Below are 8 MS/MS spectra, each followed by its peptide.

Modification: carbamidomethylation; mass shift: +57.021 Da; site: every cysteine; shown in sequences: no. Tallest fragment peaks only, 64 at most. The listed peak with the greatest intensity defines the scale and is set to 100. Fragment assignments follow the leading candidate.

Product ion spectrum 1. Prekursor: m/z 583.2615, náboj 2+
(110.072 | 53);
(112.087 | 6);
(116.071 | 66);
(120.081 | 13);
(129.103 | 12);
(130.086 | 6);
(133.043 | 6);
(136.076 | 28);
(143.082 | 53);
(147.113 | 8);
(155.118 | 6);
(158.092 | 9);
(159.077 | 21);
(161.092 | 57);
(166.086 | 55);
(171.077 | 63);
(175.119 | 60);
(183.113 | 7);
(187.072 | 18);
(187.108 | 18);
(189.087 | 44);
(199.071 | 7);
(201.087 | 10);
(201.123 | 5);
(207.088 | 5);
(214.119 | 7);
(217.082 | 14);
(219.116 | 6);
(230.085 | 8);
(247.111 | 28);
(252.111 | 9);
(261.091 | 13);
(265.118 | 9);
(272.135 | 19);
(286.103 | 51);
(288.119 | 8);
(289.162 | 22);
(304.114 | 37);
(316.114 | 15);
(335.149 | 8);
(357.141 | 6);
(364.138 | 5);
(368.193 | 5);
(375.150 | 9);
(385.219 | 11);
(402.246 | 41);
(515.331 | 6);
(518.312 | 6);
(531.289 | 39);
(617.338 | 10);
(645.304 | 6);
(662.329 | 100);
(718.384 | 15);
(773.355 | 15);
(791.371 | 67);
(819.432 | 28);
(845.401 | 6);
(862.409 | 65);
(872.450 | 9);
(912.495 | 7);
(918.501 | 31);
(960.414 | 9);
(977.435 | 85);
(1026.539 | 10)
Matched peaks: immonium R-NH3 = 112.087, y1-NH3 = 158.092, DA-CO internal = 159.077, a2 = 161.092, b2-H2O = 171.077, y1 = 175.119, DA internal = 187.072, b2 = 189.087, TD-H2O internal = 199.071, AE internal = 201.087, TD internal = 217.082, EM internal = 261.091, y2-NH3 = 272.135, b3-H2O = 286.103, TDA internal = 288.119, y2 = 289.162, b3 = 304.114, DAE internal = 316.114, b4-H2O = 357.141, b4 = 375.150, y3-NH3 = 385.219, y3 = 402.246, y4 = 531.289, y5-NH3 = 645.304, y5 = 662.329, y6-H2O = 773.355, y6 = 791.371, y7 = 862.409, y8-NH3 = 960.414, y8 = 977.435
Ranked matches: {"STDAEMEINR": "very strong, 99%"}
PTMs: none; Intensity explained: 63%

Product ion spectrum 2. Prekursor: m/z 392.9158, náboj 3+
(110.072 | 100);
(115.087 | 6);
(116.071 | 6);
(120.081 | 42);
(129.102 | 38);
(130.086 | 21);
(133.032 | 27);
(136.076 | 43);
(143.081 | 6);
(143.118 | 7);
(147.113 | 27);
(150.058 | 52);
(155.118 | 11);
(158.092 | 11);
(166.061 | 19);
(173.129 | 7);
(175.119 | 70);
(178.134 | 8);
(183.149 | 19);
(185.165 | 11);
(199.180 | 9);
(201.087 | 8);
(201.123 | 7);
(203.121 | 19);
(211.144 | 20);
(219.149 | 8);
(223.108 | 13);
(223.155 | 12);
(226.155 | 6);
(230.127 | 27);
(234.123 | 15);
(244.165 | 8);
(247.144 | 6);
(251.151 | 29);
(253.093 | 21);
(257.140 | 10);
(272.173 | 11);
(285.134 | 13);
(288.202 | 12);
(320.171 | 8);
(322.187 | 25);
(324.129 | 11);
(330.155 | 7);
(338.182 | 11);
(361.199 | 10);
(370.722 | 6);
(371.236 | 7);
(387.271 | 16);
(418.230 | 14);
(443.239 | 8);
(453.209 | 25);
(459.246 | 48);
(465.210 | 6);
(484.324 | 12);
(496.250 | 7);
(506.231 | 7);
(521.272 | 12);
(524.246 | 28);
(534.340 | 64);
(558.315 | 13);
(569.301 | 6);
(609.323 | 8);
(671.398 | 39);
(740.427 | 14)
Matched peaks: y1-H2O = 129.102, y1-NH3 = 130.086, y1 = 147.113, a2 = 183.149, b2 = 211.144, y7++ = 370.722, y4 = 418.230, y7 = 740.427
Ranked matches: {"LPLLPPKPSSK": "strong, 90%"}
PTMs: none; Intensity explained: 13%

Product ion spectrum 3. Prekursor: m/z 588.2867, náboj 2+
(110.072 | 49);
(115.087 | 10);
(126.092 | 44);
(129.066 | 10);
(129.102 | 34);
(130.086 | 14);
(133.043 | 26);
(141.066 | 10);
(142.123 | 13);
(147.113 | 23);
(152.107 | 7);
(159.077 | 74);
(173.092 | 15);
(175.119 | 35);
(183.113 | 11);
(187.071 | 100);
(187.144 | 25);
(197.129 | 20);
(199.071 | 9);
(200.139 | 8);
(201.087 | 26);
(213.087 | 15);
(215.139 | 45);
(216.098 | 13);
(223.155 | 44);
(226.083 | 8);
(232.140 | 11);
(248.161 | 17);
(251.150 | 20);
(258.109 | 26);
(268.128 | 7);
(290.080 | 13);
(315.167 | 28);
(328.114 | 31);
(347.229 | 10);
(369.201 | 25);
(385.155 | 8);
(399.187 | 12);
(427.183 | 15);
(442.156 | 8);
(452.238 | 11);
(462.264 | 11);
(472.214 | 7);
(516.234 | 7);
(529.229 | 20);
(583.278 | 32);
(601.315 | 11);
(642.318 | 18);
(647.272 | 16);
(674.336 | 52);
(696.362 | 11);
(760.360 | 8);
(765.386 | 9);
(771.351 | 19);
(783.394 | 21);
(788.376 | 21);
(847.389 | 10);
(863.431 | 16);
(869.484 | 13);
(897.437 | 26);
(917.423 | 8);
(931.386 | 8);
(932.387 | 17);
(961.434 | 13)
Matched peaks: immonium H = 110.072, y1 = 175.119, a2 = 187.144, b2-H2O = 197.129, b2 = 215.139, y2 = 232.140, NSL internal = 315.167, y3 = 369.201, b4-NH3 = 399.187, y4-CH4SO = 452.238, y8-H2O++ = 472.214, y4 = 516.234, LMM[Oxidation]H internal = 529.229, y5-CH4SO = 583.278, y5 = 647.272, y6-CH4SO = 696.362, y6 = 760.360, y7-CH4SO = 783.394, y7 = 847.389, y8-CH4SO = 897.437, y8 = 961.434
Ranked matches: {"LTNSLMM[Oxidation]HGR": "strong, 95%"}
PTMs: oxidation on M7; Intensity explained: 33%

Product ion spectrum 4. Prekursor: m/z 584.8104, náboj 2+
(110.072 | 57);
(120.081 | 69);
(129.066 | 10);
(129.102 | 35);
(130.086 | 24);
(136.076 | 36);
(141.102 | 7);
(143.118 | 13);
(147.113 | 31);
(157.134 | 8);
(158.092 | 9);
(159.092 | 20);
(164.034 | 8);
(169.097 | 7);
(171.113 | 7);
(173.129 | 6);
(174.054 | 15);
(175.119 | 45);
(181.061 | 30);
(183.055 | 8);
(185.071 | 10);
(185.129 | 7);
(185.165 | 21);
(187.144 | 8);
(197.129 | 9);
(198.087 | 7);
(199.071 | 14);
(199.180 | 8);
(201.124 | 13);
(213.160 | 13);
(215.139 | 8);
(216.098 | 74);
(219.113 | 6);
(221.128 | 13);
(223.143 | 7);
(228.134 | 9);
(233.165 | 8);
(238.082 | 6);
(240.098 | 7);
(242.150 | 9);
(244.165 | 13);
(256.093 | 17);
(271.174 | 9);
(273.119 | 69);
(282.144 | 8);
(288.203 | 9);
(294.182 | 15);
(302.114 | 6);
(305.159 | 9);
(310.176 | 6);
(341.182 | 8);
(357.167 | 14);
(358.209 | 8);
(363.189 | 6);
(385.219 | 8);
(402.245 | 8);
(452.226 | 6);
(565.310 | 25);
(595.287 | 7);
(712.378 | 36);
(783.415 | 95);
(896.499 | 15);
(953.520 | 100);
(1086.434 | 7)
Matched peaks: immonium F = 120.081, immonium Y = 136.076, GI-CO internal = 143.118, IA-CO internal = 157.134, y1-NH3 = 158.092, GI internal = 171.113, y1 = 175.119, IA internal = 185.129, b2-H2O = 198.087, b2-NH3 = 199.071, b2 = 216.098, AF internal = 219.113, NL internal = 228.134, GIA internal = 242.150, b3-NH3 = 256.093, y2-NH3 = 271.174, b3 = 273.119, y2 = 288.203, y3-NH3 = 385.219, y3 = 402.245, y4 = 565.310, y5 = 712.378, y6 = 783.415, y7 = 896.499, y8 = 953.520
Ranked matches: {"SQGIAFYNLR": "very strong, 99%"}
PTMs: none; Intensity explained: 58%

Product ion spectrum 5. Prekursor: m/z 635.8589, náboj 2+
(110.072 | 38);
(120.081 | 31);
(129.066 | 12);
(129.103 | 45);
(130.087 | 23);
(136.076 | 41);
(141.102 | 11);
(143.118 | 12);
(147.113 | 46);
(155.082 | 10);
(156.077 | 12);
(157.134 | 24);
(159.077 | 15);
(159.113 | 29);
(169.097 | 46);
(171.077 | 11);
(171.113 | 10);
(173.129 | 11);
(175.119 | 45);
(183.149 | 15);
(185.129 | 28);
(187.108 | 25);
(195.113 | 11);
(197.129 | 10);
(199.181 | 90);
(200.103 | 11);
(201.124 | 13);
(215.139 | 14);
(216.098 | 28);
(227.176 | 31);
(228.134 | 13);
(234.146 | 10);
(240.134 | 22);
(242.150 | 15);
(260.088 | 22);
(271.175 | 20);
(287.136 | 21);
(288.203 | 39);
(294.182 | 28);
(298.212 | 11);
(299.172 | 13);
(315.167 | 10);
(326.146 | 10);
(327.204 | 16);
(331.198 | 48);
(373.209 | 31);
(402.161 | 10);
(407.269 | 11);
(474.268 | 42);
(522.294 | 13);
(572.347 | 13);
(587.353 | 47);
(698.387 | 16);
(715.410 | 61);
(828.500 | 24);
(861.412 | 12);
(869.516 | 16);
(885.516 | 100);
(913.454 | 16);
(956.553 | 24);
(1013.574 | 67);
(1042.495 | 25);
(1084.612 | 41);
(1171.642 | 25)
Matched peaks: AG internal = 129.066, GL-CO internal = 143.118, SA internal = 159.077, a2 = 159.113, b2-H2O = 169.097, GL internal = 171.113, y1 = 175.119, b2 = 187.108, AGA internal = 200.103, SAG internal = 216.098, b3-H2O = 240.134, LQ internal = 242.150, y2-NH3 = 271.175, SAGA internal = 287.136, y2 = 288.203, GLQ internal = 299.172, b4 = 315.167, y4 = 474.268, y5 = 587.353, y6-NH3 = 698.387, y6 = 715.410, y7 = 828.500, y8 = 885.516, y9 = 956.553, y10 = 1013.574, y11 = 1084.612, y12 = 1171.642
Ranked matches: {"VSAGAGLQLGELR": "very strong, 99%"}
PTMs: none; Intensity explained: 50%

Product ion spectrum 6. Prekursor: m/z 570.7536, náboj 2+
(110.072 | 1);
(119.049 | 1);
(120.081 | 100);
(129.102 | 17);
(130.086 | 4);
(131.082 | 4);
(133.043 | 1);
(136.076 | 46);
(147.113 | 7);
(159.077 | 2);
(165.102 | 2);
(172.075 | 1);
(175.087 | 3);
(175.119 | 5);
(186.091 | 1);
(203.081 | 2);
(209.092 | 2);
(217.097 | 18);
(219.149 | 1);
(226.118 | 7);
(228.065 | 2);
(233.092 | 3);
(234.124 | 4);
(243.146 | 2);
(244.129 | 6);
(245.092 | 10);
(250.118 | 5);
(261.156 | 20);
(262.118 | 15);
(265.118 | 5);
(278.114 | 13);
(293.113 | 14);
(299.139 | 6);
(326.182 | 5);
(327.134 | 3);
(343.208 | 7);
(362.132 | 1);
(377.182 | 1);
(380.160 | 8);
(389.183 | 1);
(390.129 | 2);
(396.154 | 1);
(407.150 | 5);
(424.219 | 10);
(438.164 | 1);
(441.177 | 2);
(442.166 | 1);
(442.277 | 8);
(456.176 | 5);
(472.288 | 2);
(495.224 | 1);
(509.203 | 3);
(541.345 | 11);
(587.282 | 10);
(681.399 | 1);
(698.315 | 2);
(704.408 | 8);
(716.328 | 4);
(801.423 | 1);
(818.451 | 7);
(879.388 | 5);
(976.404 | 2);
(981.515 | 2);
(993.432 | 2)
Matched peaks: immonium F = 120.081, y1-H2O = 129.102, y1-NH3 = 130.086, immonium Y = 136.076, y1 = 147.113, a2 = 234.124, y2-H2O = 243.146, y2-NH3 = 244.129, b2-NH3 = 245.092, NY-CO internal = 250.118, y2 = 261.156, b2 = 262.118, YE-CO internal = 265.118, NY internal = 278.114, YE internal = 293.113, YY-CO internal = 299.139, YY internal = 327.134, y3 = 424.219, YEY-H2O internal = 438.164, YYN internal = 441.177, YEY internal = 456.176, y4 = 587.282, y5-H2O = 698.315, y5 = 716.328, y6 = 879.388, y7-NH3 = 976.404, y7 = 993.432
Ranked matches: {"FNYEYYNK": "very strong, 99%"}
PTMs: none; Intensity explained: 71%

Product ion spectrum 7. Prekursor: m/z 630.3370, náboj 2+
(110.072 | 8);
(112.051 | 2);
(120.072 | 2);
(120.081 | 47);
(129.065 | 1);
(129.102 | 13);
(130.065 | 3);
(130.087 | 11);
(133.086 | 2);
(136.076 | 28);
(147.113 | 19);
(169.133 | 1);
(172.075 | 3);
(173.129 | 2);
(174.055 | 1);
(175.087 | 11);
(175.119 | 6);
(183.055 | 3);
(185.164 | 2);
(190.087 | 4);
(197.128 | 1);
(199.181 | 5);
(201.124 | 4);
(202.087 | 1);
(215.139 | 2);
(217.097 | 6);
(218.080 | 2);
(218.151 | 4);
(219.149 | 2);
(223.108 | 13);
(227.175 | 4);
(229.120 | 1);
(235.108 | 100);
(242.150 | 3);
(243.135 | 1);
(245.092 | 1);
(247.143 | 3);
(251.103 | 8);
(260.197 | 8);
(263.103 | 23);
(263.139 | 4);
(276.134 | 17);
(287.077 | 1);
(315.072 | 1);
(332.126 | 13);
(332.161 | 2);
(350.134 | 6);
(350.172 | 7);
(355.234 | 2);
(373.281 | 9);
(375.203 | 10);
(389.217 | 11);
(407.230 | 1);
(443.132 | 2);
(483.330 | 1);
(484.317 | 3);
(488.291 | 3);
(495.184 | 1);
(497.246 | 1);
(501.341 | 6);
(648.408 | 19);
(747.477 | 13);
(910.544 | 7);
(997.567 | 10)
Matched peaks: immonium F = 120.081, y1-H2O = 129.102, y1-NH3 = 130.087, immonium Y = 136.076, y1 = 147.113, LL-CO internal = 199.181, VF-CO internal = 219.149, SY-CO internal = 223.108, LL internal = 227.175, a2 = 235.108, QL internal = 242.150, b2-H2O = 245.092, VF internal = 247.143, SY internal = 251.103, y2 = 260.197, b2 = 263.103, YV internal = 263.139, FQ internal = 276.134, b3-H2O = 332.126, SYV-H2O internal = 332.161, b3 = 350.134, SYV internal = 350.172, QLL internal = 355.234, y3 = 373.281, VFQ internal = 375.203, FQL internal = 389.217, y4-H2O = 483.330, y4-NH3 = 484.317, VFQL internal = 488.291, b4-H2O = 495.184, y4 = 501.341, y5 = 648.408, y6 = 747.477, y7 = 910.544, y8 = 997.567
Ranked matches: {"DFSYVFQLLK": "very strong, 99%"}
PTMs: none; Intensity explained: 85%

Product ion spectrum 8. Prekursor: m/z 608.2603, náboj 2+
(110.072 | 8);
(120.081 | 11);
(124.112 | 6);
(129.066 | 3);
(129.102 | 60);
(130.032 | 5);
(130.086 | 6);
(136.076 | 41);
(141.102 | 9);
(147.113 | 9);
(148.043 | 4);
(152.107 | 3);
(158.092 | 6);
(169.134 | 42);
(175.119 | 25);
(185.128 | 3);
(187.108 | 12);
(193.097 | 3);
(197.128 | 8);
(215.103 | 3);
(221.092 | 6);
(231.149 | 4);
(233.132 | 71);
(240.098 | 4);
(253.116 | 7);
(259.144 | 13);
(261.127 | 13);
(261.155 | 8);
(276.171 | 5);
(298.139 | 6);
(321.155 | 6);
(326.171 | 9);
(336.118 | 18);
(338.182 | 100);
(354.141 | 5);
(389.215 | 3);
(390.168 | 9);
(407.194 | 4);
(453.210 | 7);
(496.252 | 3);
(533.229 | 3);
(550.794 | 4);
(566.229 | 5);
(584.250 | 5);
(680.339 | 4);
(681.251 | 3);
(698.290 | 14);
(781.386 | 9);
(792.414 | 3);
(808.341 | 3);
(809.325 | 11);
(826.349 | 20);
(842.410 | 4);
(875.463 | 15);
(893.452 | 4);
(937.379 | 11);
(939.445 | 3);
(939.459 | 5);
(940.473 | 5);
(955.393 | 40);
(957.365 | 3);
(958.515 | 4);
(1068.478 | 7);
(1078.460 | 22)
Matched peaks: immonium Y = 136.076, y1-NH3 = 158.092, y1 = 175.119, b2-CH4SO = 197.128, a2 = 233.132, b2 = 261.127, y2-NH3 = 321.155, b3-CH4SO = 326.171, y2 = 338.182, b3 = 390.168, y3 = 453.210, y4 = 584.250, y5 = 698.290, y6-H2O = 808.341, y6-NH3 = 809.325, y6 = 826.349, y7-H2O = 937.379, y7 = 955.393, y8 = 1068.478
Ranked matches: {"M[Oxidation]IEQNMDYR": "very strong, 99%"}
PTMs: oxidation on M1; Intensity explained: 52%

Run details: The study covers Spodoptera frugiperda and Trichoplusia ni. The digestion used trypsin. These are deconvoluted peaks, so an ion of higher charge, the precursor included, can appear at its 1+ m/z.